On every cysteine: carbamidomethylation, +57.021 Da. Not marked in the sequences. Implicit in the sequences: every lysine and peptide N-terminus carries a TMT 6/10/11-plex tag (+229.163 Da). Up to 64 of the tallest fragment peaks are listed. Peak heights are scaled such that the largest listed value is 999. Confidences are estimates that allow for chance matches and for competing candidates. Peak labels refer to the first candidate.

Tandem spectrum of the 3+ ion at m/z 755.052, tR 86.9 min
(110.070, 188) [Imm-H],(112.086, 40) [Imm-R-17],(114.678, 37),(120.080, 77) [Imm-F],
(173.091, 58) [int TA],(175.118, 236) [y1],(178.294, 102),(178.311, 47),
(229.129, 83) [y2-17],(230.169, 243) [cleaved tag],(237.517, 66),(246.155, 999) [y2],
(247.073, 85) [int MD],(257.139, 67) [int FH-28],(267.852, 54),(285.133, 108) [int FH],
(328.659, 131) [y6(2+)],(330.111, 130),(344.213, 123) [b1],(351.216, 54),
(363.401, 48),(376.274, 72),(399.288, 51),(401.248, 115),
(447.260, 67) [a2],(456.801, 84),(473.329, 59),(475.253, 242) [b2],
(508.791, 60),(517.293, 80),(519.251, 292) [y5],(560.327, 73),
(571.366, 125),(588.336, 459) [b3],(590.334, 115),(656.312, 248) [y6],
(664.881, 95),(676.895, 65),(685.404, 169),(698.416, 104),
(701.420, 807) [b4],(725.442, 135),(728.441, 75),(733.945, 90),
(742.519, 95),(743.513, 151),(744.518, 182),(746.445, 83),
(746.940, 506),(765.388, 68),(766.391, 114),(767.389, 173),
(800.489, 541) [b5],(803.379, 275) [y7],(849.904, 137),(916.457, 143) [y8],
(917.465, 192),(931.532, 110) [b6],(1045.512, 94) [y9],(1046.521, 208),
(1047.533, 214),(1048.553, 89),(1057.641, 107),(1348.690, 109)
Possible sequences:
1. NMLLVMDTAEIFHSADAR: 0.99
PTMs: only the fixed ones; Formula: C95[13C]4H160N25[15N]O30S2; Cleavages seen: 13 of 17; Order not fixed by the main ion series: D7-A9, S14-D16

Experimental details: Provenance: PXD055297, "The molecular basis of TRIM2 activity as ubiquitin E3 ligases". The study covers Homo sapiens and Mus musculus. Recorded for this sample: method: TMT isobaric labelling, high pH reversed-phase fractionation, nanoLC-MS/MS DDA; fraction: fraction 3. The enzyme used for digestion was trypsin. The fragments were produced by HCD.